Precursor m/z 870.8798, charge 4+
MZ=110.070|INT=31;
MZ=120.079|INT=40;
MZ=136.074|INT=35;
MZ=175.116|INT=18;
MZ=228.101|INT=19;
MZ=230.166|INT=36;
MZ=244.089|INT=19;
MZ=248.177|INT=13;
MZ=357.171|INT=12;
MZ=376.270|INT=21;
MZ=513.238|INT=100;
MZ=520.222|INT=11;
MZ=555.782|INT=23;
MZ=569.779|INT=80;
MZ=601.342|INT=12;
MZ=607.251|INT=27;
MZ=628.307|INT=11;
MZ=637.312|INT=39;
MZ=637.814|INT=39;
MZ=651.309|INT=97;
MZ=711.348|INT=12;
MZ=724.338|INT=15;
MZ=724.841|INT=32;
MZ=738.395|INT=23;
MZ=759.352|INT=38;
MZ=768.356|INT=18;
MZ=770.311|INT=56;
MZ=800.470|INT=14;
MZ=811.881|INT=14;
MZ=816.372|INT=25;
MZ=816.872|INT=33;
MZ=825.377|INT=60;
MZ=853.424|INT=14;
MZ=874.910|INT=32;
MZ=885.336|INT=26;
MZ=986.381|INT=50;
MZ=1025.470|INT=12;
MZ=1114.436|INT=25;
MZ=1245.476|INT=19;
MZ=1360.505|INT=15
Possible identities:
  [TMT6plex]-VSQGHN[Deamidated]GDLYFSNVMLQDMQTDYSC[Carbamidomethyl]NAR | 98%
Modifications: a TMT 6/10/11-plex tag on the N-terminus, deamidation on N6 and carbamidomethylation on C25; Chemical formula: C143[13C]4H223N40[15N]O51S3; Calculated monoisotopic mass: 3479.5383 Da; Mass error: -13.8 ppm; Taxon: Mus musculus; Order not fixed by the main ion series: V1-G4, G7-D8, M15-Q17, C25-A27
Identified fragments: y1 at 175.12; y4 at 520.22; y5 at 607.25; y6 at 770.31; y7 at 885.34; y8 at 986.38; y9 at 1114.44; y10 at 1245.48; y11 at 1360.51; b4 at 601.34; b5 at 738.40; b6 at 853.42; b8 at 1025.47; b8^2+ at 513.24; b9^2+ at 569.78; b10^2+ at 651.31; b11^2+ at 724.84; b12^2+ at 768.36; b13^2+ at 825.38; b14^2+ at 874.91; b12-18^2+ at 759.35; b13-18^2+ at 816.37; b13-17^2+ at 816.87; int. QD at 244.09; int. LQD at 357.17; immonium H at 110.07; immonium F at 120.08; immonium Y at 136.07; whole tag at 230.17

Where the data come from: Organism: Mus musculus. Digestion: trypsin. Spectra were acquired by HCD fragmentation; the instrument was Orbitrap Exploris 240.